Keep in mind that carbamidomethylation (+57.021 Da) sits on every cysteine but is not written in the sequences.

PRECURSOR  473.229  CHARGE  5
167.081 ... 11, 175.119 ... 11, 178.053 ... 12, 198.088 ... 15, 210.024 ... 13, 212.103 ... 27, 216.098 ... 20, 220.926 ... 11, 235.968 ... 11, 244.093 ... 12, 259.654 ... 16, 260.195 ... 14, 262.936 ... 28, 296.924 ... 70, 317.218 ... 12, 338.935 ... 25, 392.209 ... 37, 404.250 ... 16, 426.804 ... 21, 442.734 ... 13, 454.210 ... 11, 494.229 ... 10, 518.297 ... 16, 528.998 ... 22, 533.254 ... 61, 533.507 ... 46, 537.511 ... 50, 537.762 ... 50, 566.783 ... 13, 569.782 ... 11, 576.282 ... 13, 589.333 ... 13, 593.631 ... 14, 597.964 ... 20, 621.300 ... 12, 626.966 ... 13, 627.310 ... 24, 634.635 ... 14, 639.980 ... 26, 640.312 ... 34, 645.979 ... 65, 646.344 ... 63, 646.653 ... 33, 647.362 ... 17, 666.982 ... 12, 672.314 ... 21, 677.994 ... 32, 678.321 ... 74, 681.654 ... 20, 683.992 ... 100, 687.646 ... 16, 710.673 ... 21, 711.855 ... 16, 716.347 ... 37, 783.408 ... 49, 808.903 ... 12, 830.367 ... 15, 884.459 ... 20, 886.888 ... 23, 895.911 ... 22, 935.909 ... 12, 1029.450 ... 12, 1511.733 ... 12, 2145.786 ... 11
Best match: TGGPNGSIRNEEEHTHGANSGLK (prob. 0.99)
Mods: none | Calculated monoisotopic mass: 2361.1058 Da | Explained intensity: 43% | Bonds covered: 14 of 22 | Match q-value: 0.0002 | Neutral mass: 2361.109 Da | Order not fixed by the main ion series: T1-G3, I8-E11, E12-H14, L22-K23
Annotated peaks: 260.195: y2; 317.218: y3; 404.250: y4; 518.297: y5; 259.654: y5^2; 589.333: y6; 646.344: y7; 783.408: y8; 392.209: y8^2; 884.459: y9; 442.734: y9^2; 640.312: y12^2; 597.964: y16^3; 626.966: y17^3; 645.979: y18^3; 683.992: y19^3; 716.347: y20^3; 216.098: b3; 566.783: y11-H2O^2; 198.088: b3-H2O; 533.254: b11-H2O^2; 212.103: int(PN); 244.093: int(NE)

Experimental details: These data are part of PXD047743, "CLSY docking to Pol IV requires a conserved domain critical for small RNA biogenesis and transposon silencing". Sample: Arabidopsis thaliana. Recorded for this sample: material: flowers, immunoprecipitated. Digestion enzyme: trypsin. Acquisition was done on Q Exactive.